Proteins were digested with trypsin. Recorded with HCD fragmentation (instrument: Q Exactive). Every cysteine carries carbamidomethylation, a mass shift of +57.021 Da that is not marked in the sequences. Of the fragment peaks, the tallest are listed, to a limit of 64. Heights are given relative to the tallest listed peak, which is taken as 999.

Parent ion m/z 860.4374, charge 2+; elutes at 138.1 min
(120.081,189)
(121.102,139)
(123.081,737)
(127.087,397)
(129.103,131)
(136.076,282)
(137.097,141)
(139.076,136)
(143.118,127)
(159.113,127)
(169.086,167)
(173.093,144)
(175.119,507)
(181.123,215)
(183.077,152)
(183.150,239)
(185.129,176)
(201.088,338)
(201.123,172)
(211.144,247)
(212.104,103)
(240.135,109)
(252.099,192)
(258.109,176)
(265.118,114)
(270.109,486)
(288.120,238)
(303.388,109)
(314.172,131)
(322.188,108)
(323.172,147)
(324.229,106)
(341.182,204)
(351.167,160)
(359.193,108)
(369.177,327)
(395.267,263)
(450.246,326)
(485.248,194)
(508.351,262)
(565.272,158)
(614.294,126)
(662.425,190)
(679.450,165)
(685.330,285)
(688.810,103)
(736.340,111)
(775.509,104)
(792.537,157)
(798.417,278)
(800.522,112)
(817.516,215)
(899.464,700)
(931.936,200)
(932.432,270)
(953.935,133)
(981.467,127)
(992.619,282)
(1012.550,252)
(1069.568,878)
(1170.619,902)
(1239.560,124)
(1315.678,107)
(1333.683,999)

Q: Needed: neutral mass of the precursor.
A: It comes to 1718.860 Da, via (m/z − 1.00728) × 2.

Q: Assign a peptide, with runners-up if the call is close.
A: {"EASVYTGITIAEYFR": "99%"}

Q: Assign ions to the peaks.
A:
mz,ion
120.081,Imm-F
136.076,Imm-Y
173.093,a2
175.119,y1
183.077,b2-18
185.129,internal IA
201.088,b2
265.118,internal YT
270.109,b3-18
288.120,b3
314.172,internal IAE
322.188,y2
369.177,b4-18
485.248,y3
614.294,y4
685.330,y5
798.417,y6
899.464,y7
1012.550,y8
1069.568,y9
1170.619,y10
1315.678,y11-18
1333.683,y11

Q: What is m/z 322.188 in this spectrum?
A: The ion at m/z 322.188 is y2, corresponding to the last 2 residues (FR), charge 1+.